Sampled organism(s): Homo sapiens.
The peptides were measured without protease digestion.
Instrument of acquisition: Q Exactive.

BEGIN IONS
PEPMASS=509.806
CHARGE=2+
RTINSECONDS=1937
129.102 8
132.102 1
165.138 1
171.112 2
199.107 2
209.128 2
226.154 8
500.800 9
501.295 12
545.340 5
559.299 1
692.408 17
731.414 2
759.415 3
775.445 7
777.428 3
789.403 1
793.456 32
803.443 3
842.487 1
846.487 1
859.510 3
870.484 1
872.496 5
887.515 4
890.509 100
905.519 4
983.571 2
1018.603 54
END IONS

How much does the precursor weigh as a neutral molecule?
The m/z less the proton mass (1.00728), all multiplied by 2, is 1017.597 Da.

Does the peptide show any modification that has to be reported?
Modifications to report: none.

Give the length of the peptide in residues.
A total of 9 residues.

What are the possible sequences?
{"KPTFGRSIL": "99%"}

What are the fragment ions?
132.102 [y1]; 545.340 [y5]; 692.408 [y6]; 793.456 [y7]; 890.509 [y8]; 226.154 [b2]; 887.515 [b8]; 775.445 [y7-H2O]; 872.496 [y8-H2O]; 209.128 [b2-NH3]; 870.484 [b8-NH3]; 859.510 [a8]; 500.800 [prec-H2O²⁺]; 501.295 [prec-NH3²⁺]; 1018.603 [prec]; 171.112 [PT-CO internal]; 199.107 [PT internal]; 559.299 [PTFGR internal]

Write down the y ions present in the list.
y1, y5, y6, y7 and y8.

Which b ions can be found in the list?
b2 and b8.